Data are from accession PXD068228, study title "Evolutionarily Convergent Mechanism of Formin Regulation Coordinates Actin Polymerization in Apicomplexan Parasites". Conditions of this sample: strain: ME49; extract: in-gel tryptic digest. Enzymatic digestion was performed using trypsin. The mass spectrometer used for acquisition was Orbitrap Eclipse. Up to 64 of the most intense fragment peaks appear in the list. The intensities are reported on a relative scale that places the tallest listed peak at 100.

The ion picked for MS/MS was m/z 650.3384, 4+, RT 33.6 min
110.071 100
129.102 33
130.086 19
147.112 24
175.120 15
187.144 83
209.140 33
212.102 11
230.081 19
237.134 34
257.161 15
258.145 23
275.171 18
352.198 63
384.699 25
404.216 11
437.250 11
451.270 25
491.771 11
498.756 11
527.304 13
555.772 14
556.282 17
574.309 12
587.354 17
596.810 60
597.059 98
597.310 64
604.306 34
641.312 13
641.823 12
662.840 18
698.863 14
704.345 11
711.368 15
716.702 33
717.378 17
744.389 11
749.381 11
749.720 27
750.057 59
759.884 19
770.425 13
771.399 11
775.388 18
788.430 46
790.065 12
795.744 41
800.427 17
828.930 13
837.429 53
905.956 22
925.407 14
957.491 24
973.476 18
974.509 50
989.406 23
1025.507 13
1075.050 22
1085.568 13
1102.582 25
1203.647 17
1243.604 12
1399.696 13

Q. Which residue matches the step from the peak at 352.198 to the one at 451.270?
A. They sit 99.072 apart, and that matches valine (V) (residue mass 99.068).

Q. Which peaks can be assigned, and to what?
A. {"H immonium": 110.071, "y(1)-H2O": 129.102, "y(1)-NH3": 130.086, "y(1)": 147.112, "a(2)": 187.144, "internal HV-CO": 209.140, "internal HV": 237.134, "y(2)-H2O": 257.161, "y(2)-NH3": 258.145, "y(2)": 275.171, "b(3)": 352.198, "y(3)": 404.216, "internal HVVT": 437.250, "b(4)": 451.270, "b(9)++": 491.771, "b(11)-H2O++": 596.810, "b(11)-H2O++ isotope": 597.310, "b(17)+++": 604.306, "b(12)++": 662.840, "y(19)+++": 716.702, "y(20)+++": 749.720, "y(20)+++ isotope": 750.057, "b(7)-H2O": 770.425, "y(6)-NH3": 771.399, "b(21)+++": 775.388, "b(7)": 788.430, "y(15)++": 837.429, "b(17)++": 905.956, "y(8)-NH3": 957.491, "y(8)": 974.509, "y(9)-NH3": 1085.568, "y(9)": 1102.582, "y(10)": 1203.647}

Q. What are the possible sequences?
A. {"TLHVVTHHGVENATQSVLRDEQK": "very high"}

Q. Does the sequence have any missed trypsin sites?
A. Missed cleavages: 1; C-terminal to R19.

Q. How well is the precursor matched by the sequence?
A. -2.5 ppm, based on a calculated m/z of 650.3400.